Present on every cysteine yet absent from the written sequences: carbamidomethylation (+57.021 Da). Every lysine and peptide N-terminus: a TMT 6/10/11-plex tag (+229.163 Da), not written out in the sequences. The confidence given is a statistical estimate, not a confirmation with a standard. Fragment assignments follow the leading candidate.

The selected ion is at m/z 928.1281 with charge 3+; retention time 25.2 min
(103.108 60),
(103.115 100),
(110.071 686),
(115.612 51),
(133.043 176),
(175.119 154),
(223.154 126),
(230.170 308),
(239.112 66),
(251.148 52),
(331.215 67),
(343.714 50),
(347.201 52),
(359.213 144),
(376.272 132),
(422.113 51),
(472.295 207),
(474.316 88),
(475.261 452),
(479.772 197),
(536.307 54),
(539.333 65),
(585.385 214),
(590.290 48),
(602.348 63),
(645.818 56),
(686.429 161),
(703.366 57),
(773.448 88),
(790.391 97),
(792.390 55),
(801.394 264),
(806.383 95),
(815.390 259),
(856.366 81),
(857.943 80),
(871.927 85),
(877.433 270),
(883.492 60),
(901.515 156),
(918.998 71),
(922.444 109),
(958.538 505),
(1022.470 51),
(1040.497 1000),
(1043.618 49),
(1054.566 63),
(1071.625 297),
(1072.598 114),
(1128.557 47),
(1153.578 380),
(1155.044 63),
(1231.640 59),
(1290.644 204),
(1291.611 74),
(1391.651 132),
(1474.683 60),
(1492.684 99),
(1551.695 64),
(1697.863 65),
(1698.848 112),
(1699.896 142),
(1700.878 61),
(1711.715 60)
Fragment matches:
175.12: y1 +R
347.20: y3 +TA
475.26: y4 +Q
590.29: y5 +D
703.37: y6 +L
790.39: y7 +S
877.43: y8 +S
1040.50: y9 +Y
1153.58: y10 +I
1290.64: y11 +H
645.82: y11^2+
1551.70: y13 +CT
856.37: y14^2+ +C
359.21: b1 +E
472.30: b2 +L
585.39: b3 +L
686.43: b4 +T
773.45: b5 +S
901.52: b6 +Q
958.54: b7 +G
1071.63: b8 +I
1231.64: b9 +C
815.39: b12^2+ +CTH
871.93: b13^2+ +I
1022.47: y9-H2O
883.49: b6-H2O
806.38: b12-H2O^2+
331.22: a1
1043.62: a8
922.44: prec-NH3^3+
223.15: internal-HI-CO
239.11: internal-TH
251.15: internal-HI
422.11: internal-CCT
110.07: imm H
133.04: imm C(cam)
230.17: whole tag
Putative peptide: ELLTSQGICCTHIYSSLDQTAR
ID confidence: confident
Modified residues: only the fixed ones; Monoisotopic mass: 2781.3629 Da; Error: -0.1 ppm; Explained intensity: 74%; Backbone bonds with an ion: 19 of 21; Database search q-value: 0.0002; Source protein: ATP-dependent RNA helicase DDX54 (DDX54, A0A8V0ZFN9); Protein positions: 319-340

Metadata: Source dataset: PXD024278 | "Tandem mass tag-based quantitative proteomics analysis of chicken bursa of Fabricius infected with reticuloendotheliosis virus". The specimen is from Gallus gallus. Experimental condition: strain: specific-pathogen-free chicken; material: bursa of Fabricius; fraction: 5. For digestion, trypsin was used. Fragmentation was carried out by HCD, with Q Exactive Plus as the instrument.